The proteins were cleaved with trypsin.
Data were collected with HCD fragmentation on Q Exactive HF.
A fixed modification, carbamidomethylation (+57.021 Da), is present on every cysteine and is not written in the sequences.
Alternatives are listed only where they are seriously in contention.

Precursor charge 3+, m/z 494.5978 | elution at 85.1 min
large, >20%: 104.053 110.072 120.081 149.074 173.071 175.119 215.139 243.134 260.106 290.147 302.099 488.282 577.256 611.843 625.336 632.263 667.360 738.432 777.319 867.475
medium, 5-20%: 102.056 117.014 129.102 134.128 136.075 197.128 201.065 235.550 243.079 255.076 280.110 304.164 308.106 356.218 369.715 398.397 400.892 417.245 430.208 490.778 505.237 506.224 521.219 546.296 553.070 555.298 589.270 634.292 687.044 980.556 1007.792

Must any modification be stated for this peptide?
None to report.

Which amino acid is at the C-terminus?
Arginine (R)

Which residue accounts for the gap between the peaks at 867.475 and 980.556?
Observed difference: 113.081. Matching residue: leucine or isoleucine (L/I). Residue mass: 113.084.

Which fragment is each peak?
175.119  y1
304.164  y2
417.245  y3
488.282  y4
625.336  y5
738.432  y6
369.715  y6(2+)
867.475  y7
980.556  y8
490.778  y8(2+)
555.298  y9(2+)
611.843  y10(2+)
260.106  b2
546.296  y9-H2O(2+)
667.360  y11-NH3(2+)
243.079  b2-NH3
215.139  int(LE-CO)
243.134  int(LE)
356.218  int(LEI)
102.056  Imm-E
104.053  Imm-M
110.072  Imm-H

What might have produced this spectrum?
MQLEIELHALER - 99%